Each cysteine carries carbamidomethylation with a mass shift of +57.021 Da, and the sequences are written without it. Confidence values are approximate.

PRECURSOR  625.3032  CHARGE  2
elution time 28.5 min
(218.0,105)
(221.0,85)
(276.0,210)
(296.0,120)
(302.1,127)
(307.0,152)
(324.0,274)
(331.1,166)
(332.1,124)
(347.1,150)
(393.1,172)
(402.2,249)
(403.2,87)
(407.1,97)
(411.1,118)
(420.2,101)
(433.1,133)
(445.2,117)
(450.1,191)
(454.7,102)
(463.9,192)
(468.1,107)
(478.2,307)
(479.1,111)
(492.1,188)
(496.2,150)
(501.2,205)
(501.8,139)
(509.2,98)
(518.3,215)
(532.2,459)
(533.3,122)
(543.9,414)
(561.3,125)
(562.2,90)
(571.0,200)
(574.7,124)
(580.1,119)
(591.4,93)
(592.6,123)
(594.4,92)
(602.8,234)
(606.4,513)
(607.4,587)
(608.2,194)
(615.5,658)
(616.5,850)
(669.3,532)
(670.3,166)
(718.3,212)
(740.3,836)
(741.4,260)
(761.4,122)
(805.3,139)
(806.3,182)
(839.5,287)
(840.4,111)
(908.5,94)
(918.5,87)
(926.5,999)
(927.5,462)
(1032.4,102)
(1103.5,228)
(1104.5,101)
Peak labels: 218.0 y2, 445.2 y4, 532.2 y5, 669.3 y6, 740.3 y7, 839.5 y8, 420.2 y8 2+, 926.5 y9, 463.9 y9 2+, 543.9 y10 2+, 324.0 b2, 411.1 b3, 718.3 b6, 805.3 b7, 918.5 b8, 1032.4 b9, 1103.5 b10, 908.5 y9-H2O, 393.1 b3-H2O, 492.1 b4-H2O, 296.0 a2, 616.5 parent-H2O 2+, 533.3 y5 isotope, 670.3 y6 isotope, 741.4 y7 isotope, 840.4 y8 isotope, 927.5 y9 isotope, 1104.5 b10 isotope
Suggested sequence: YCSVAHSLNAK - 0.99
PTMs: only the fixed ones
Calculated mass: 1248.5921 Da
Precursor mass error: -0.2 ppm
Bonds covered: 10 of 10
Source protein: Putative redox protein (HNR31_002658, A0A7V9Z8D0)
Observed mass: 1248.592 Da
Residues the ladder does not order: none

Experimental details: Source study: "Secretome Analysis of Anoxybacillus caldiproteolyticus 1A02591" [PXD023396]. Source species: Thermaerobacillus caldiproteolyticus. Conditions of this sample: strain: 1A02591; material: culture supernatant (secretome); medium: casein medium (0.3% casein, 0.2% yeast extract, artificial seawater, pH 7.5); time: 12 h growth at 55°C; extract: TCA/acetone precipitated proteins, trypsin digest; genome: JAEILW000000000. The protein sample was treated with trypsin for digestion. Fragmentation: CID; instrument: LTQ Orbitrap Elite. Low-resolution MS/MS; allow 0.5 m/z on fragment masses.